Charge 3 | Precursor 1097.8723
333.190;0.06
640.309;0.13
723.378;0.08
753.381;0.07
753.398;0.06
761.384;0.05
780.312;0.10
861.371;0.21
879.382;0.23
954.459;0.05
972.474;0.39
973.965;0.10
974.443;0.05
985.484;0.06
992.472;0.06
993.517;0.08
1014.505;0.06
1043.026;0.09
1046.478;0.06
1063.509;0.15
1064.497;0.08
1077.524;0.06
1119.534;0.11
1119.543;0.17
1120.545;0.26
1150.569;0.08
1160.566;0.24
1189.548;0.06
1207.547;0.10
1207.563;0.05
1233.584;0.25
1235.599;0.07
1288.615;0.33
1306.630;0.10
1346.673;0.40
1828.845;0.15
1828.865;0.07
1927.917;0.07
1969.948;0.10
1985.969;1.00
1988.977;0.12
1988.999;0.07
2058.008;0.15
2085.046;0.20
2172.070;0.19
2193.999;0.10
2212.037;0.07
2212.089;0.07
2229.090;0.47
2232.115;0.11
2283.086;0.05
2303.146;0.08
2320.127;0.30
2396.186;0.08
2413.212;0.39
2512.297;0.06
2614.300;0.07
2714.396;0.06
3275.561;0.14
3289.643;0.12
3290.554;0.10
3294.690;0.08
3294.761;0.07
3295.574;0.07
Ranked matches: {"DGGNSFTTVLAGSVPNNGSAVINFPNEDIASAR": 0.90}
Monoisotopic mass: 3290.5804 Da; Precursor error: +4.5 ppm; Backbone bonds with an ion: 15 of 32; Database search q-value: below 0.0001; Precursor neutral mass: 3290.595 Da
What each peak is: 1985.97 -> y(19), 2229.09 -> y(22), 1346.67 -> y(12), 972.47 -> y(9), 2413.21 -> y(24), 1288.62 -> b(14)-H2O, 2320.13 -> b(24), 1120.55 -> b(12), 1233.58 -> y(11), 879.38 -> b(9), 861.37 -> b(9)-H2O, 2085.05 -> y(20), 2172.07 -> y(21), 1119.54 -> y(10), 1828.85 -> b(20)-H2O, 1063.51 -> b(11), 1306.63 -> b(14), 780.31 -> b(8), 1043.03 -> y(20) 2+, 2396.19 -> y(24)-NH3, 1150.57 -> y(23) 2+, 723.38 -> y(13) 2+, 1927.92 -> b(21)-H2O, 1046.48 -> b(11)-NH3, 2714.40 -> y(27), 992.47 -> b(10), 333.19 -> y(3), 1189.55 -> b(13)-H2O, 1077.52 -> y(21)-H2O 2+, 2512.30 -> y(25), 1207.56 -> b(13), 761.38 -> y(7), 954.46 -> y(9)-H2O, 2283.09 -> y(23)-NH3

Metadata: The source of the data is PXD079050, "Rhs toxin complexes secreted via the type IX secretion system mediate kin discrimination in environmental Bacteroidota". Species: Chryseobacterium nematophagum. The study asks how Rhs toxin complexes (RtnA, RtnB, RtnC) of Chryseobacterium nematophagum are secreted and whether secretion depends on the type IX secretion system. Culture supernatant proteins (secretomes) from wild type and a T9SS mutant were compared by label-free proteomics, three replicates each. Experimental condition: material: culture supernatant (secreted proteins); genotype: wild type; time: overnight culture; extract: TCA precipitation. Digestion of the proteins employed trypsin. The instrument in this experiment was timsTOF HT.